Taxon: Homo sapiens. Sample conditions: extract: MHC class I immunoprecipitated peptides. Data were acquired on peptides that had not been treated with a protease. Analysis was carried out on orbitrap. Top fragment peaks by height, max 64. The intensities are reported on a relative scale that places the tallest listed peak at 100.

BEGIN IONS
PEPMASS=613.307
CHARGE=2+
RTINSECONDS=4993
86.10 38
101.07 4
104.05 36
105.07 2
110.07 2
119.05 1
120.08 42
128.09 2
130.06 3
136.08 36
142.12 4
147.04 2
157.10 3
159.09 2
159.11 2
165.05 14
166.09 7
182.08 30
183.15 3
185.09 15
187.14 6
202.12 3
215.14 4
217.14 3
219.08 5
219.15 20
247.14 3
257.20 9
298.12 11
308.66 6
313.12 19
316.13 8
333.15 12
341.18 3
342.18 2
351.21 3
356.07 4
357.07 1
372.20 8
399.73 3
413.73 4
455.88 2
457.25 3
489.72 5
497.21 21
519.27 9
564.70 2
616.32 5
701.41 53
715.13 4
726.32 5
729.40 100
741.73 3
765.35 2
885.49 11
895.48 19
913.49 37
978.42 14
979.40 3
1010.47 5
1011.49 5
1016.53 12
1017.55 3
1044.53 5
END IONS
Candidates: {"SQRFPLPSMY": "99%"}
Modifications: none | Chemical formula: C56H84N14O15S | Share of listed intensity explained: 74% | Precursor neutral mass: 1224.599 Da | Order not shown by the fragments: S1-R3
Peak assignments: {"y1": 182.08, "y2": 313.12, "y4": 497.21, "b3": 372.20, "b4": 519.27, "b5": 616.32, "b5 2+": 308.66, "b6": 729.40, "b7 2+": 413.73, "b8": 913.49, "b8 2+": 457.25, "b9": 1044.53, "b8-H2O": 895.48, "a6": 701.41, "a9": 1016.53, "PS-CO internal": 157.10, "PS internal": 185.09, "SM internal": 219.08, "PSM-H2O internal": 298.12, "PSM internal": 316.13, "immonium L/I": 86.10, "immonium Q": 101.07, "immonium M": 104.05, "immonium F": 120.08, "immonium Y": 136.08}